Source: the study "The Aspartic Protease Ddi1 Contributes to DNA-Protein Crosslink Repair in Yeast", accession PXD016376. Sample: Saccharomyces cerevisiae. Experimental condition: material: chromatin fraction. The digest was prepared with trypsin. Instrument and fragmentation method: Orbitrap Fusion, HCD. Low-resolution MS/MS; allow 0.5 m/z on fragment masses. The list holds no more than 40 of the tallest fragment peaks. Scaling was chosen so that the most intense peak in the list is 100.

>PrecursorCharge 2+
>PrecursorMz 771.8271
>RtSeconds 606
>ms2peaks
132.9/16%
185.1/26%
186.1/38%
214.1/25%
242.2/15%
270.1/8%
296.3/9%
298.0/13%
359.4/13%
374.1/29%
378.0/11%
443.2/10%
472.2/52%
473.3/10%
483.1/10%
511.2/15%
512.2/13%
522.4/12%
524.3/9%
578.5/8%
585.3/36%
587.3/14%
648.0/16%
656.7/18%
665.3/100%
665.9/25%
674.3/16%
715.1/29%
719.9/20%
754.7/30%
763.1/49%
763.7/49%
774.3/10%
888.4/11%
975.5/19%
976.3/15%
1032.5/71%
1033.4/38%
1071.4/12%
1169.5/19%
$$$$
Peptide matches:
  NVC(cam)HGSDSVDSAER(+10), probability 0.99
Modifications: carbamidomethylation on C3 and a heavy SILAC label on R14 | Formula: C52[13C]6H93N17[15N]4O26S | Calculated monoisotopic mass: 1541.6404 Da | Bond coverage: 9 of 13 | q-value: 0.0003 | Taxon: Saccharomyces cerevisiae
Explained peaks: 665.3 = y12 2+, 1032.5 = y10, 472.2 = y4, 763.1 = p-H2O 2+, 763.7 = p-NH3 2+, 186.1 = a2, 1033.4 = y10 13C, 585.3 = y11 2+, 715.1 = y13 2+, 374.1 = b3, 185.1 = y1, 214.1 = b2, 1169.5 = y11, 975.5 = y9, 511.2 = b4, 587.3 = y5, 1071.4 = b10, 888.4 = y8, 473.3 = y4 13C